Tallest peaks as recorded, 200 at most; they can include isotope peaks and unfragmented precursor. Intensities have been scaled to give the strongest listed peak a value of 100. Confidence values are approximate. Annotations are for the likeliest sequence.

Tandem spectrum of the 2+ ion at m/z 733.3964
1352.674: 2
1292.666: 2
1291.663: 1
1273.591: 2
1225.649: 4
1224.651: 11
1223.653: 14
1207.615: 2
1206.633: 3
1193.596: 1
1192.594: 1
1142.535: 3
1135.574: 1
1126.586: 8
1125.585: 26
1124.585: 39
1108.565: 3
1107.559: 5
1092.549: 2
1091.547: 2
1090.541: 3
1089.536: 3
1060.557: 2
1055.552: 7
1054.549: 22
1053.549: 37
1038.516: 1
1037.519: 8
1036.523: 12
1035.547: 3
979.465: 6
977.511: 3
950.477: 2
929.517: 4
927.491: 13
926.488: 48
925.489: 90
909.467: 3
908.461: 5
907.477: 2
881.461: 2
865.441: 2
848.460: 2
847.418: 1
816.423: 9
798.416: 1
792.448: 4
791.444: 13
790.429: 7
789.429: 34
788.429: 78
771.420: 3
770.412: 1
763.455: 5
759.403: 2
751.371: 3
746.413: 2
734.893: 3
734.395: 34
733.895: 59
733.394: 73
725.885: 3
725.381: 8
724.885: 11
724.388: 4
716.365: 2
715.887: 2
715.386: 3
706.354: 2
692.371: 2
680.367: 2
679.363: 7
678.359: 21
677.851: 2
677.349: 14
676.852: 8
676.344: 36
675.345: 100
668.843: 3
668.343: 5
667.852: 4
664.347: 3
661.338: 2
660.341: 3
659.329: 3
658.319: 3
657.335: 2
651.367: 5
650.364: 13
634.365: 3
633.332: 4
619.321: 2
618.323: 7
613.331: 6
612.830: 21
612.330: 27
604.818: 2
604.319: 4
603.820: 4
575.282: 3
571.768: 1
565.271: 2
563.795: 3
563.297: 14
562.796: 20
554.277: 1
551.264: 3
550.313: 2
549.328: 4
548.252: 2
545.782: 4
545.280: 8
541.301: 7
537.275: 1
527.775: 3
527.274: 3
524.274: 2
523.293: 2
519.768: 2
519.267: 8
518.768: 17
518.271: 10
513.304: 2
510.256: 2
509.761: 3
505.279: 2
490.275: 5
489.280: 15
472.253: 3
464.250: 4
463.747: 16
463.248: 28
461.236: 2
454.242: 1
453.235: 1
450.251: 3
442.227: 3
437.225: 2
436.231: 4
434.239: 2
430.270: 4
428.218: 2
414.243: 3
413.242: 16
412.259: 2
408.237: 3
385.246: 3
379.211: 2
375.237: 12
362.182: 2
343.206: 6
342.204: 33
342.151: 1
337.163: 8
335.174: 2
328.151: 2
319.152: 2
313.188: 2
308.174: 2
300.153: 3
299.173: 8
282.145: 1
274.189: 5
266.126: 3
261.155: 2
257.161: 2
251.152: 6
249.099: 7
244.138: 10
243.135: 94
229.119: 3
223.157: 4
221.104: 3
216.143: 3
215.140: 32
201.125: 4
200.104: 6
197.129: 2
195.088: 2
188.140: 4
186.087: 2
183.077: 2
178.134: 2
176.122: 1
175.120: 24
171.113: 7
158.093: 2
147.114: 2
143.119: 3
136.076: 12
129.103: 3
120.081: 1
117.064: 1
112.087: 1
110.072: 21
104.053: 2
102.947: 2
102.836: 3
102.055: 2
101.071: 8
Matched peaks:
  175.120 y1 +R
  450.251 y3 +FQ
  565.271 y4 +D
  1124.585 y9
  562.796 y9++
  1223.653 y10 +V
  612.330 y10++
  243.135 b2 +EI
  342.204 b3 +V
  527.274 b5 +GQ
  1291.663 b11
  158.093 y1-NH3
  548.252 y4-NH3
  675.345 y5-H2O
  1107.559 y9-NH3
  554.277 y9-NH3++
  1206.633 y10-NH3
  603.820 y10-NH3++
  510.256 b5-NH3
  102.055 a1
  215.140 a2
  724.388 precursor-H2O++
  724.885 precursor-NH3++
  733.394 precursor++
  375.237 internal VFK
  101.071 Q immonium
  112.087 R-NH3 immonium
  120.081 F immonium
  176.122 y1 13C
  216.143 a2 13C
  244.138 b2 13C
  343.206 b3 13C
  563.297 y9++ 13C
  563.795 y9++ 13C2
  604.319 y10-NH3++ 13C
  604.818 y10-NH3++ 13C2
  612.830 y10++ 13C
  613.331 y10++ 13C2
  676.344 y5-H2O 13C
  677.349 y5-H2O 13C2
  725.381 precursor-NH3++ 13C
  725.885 precursor-NH3++ 13C2
  733.895 precursor++ 13C
  734.395 precursor++ 13C2
  734.893 precursor++ 13C3
  1108.565 y9-NH3 13C
  1125.585 y9 13C
  1126.586 y9 13C2
  1224.651 y10 13C
  1225.649 y10 13C2
  1292.666 b11 13C
Candidates, best first:
1) EIVGQVFKDFQR 0.90
Mods: none | Formula: C67H104N18O19 | Precursor mass error: +3.9 ppm | Backbone bonds with an ion: 6 of 11 | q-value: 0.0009 | Protein match: Protein arginine N-methyltransferase HSL7 (HSL7, P38274) | Organism: Saccharomyces cerevisiae

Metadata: Source organism: Saccharomyces cerevisiae. Recorded for this sample: material: mitochondria; genotype: fmp40 deletion; method: Orbitrap Exploris 480, DDA positive mode. Digestion of the proteins employed trypsin. The experiment used HCD for fragmentation.